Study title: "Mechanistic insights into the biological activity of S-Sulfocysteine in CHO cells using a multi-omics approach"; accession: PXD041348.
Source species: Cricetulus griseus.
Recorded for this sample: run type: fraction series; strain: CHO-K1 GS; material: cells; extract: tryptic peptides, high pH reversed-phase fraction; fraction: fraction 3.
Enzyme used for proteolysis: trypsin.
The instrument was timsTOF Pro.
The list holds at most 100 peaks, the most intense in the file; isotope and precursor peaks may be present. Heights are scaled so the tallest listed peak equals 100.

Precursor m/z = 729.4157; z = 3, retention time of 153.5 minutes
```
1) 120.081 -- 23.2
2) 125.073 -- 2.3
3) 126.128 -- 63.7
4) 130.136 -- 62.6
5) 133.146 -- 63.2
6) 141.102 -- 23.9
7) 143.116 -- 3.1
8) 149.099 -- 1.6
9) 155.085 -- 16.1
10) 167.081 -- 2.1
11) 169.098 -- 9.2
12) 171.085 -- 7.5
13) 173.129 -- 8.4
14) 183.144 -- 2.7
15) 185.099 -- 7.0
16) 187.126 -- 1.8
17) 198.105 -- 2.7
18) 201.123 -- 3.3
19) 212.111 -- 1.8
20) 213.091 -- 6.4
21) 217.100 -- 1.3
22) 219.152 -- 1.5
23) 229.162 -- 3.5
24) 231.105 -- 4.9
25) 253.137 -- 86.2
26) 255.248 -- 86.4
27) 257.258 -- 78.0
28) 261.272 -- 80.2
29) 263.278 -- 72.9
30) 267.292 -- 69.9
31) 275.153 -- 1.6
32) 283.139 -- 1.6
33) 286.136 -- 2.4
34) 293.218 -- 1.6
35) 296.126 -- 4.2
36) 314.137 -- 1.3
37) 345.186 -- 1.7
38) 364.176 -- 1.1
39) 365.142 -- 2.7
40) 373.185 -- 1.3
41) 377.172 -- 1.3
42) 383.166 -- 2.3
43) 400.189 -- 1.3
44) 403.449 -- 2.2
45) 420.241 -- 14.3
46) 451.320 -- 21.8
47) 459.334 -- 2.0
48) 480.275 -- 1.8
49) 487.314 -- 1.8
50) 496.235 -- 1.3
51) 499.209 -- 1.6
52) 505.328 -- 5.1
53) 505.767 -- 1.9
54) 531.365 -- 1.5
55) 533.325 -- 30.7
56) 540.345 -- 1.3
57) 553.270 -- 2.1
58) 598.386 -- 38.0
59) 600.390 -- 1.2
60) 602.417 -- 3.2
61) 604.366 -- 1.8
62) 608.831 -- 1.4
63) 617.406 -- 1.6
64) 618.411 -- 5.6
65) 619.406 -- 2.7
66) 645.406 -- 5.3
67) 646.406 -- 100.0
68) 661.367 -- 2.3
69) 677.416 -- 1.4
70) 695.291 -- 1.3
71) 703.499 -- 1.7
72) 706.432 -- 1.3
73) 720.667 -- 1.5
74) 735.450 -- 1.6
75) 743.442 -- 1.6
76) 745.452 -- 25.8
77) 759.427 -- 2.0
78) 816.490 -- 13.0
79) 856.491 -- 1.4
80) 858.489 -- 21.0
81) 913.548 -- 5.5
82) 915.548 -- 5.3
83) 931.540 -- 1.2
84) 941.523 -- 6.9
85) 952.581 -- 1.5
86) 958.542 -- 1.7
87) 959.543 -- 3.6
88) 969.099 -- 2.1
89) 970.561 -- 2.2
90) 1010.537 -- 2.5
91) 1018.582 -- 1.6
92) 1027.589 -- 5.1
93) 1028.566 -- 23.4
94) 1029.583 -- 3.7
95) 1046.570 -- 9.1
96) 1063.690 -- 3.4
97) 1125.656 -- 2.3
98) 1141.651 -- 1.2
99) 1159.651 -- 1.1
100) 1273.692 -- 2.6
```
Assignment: [+304.2071]-DILPDTSLGGPAFFK[+304.2071] [99%]
PTMs: a TMTpro tag on the N-terminus and a TMTpro tag on K15; Molecular formula: C90[13C]14H162N18[15N]4O28; Calculated monoisotopic mass: 2185.2280 Da; Precursor mass error: -1.2 ppm; Matched intensity: 45%; Bond coverage: 13 of 14; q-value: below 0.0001; Precursor neutral mass: 2185.225 Da; Stretches of unproven order: P4-D5
Peak assignments:
y1 +K[+304.2071]	451.32
y2 +F	598.39
y3 +F	745.45
y4 +A	816.49
y5 +P	913.55
y6 +G	970.56
y7 +G	1027.59
b1 +[+304.2071]-D	420.24
b2 +I	533.33
b3 +L	646.41
b5 +PD	858.49
b6 +T	959.54
b7 +S	1046.57
b8 +L	1159.65
b10 +GG	1273.69
b6-H2O	941.52
b7-H2O	1028.57
b8-H2O	1141.65
a2	505.33
a3	618.41
a6	931.54
internal-GGPA	283.14
internal-PDT-H2O	296.13
internal-PDT	314.14
internal-GPAF	373.19
imm F	120.08
tag reporter	126.13
tag reporter	130.14
tag reporter	133.15